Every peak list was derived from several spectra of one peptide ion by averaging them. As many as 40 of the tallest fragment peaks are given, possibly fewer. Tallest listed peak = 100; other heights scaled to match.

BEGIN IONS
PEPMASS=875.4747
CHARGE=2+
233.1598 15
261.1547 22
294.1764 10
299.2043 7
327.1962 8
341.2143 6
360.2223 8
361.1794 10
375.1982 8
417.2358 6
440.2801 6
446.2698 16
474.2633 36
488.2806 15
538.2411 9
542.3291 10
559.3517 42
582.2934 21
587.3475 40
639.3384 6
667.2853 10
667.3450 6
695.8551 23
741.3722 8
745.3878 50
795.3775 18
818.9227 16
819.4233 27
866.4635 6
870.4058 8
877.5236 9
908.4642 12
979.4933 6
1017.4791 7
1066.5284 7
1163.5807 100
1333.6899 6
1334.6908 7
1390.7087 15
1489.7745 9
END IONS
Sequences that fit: {"IFVGGLPSALKEDEFK": "confident"}
Modifications: none
Formula: C82H128N18O24
Calculated mass: 1748.9349 Da
Order not shown by the fragments: D13-E14, F15-K16
Explained peaks: 1163.58: y10, 745.39: y14++, 559.35: a6, 587.35: b6, 474.26: b5, 819.42: y15++ iso1, 695.86: y13++, 261.15: b2, 582.29: y10++, 795.38: y6, 446.27: a5, 818.92: y15++, 233.16: a2, 1390.71: y13, 908.46: y7, 542.33: b11++, 294.18: y2, 361.18: int(FVGG), 667.29: y5, 1489.77: y14, 538.24: y4, 360.22: b3, 327.20: int(VGGL), 1066.53: y9, 1334.69: y12 iso1, 1333.69: y12, 866.46: precursor-H2O++, 667.35: y12++, 417.24: b4, 979.49: y8

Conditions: The sample derives from Zea mays. MS/MS fragmentation: CID.